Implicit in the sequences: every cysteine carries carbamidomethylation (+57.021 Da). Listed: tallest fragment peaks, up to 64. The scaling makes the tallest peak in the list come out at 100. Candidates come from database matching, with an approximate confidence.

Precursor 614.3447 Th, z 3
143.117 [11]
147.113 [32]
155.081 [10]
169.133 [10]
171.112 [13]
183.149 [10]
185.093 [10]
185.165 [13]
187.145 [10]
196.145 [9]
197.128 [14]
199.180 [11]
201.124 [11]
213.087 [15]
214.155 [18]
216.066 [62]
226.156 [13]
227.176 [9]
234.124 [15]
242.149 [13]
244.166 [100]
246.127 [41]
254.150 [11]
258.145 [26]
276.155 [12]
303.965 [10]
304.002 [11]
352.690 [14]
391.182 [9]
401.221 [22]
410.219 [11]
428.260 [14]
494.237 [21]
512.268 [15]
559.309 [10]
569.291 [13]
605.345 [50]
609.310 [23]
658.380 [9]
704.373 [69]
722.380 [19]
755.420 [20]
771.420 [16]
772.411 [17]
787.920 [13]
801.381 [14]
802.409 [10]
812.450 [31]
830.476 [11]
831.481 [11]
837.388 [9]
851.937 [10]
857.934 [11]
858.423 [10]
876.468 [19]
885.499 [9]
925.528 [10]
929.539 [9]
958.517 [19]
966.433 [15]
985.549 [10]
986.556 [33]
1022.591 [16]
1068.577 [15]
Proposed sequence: EPERPLPPLGPVTVDPK
Match probability: 0.99
Next best: none
Modifications: none | Formula: C84H137N21O25 | Error: +1.5 ppm | Explained intensity: 39% | Precursor neutral mass: 1840.012 Da
Annotated peaks:
- 147.11: y1
- 226.16: y2-H2O
- 244.17: y2
- 254.15: GPV internal
- 352.69: b6-H2O^2
- 401.22: b7-H2O^2
- 410.22: b7^2
- 494.24: b4-H2O
- 559.31: y5
- 609.31: b5
- 658.38: y6
- 704.37: b6-H2O
- 722.38: b6
- 755.42: y7
- 802.41: b7-NH3
- 812.45: y8
- 925.53: y9
- 1022.59: y10
- 1068.58: b10-H2O

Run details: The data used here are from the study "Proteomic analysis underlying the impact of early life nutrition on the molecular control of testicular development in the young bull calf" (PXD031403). Sampled organism(s): Bos taurus. Sample conditions: material: testes parenchyma. Protease: trypsin. These are HCD spectra acquired on Q Exactive.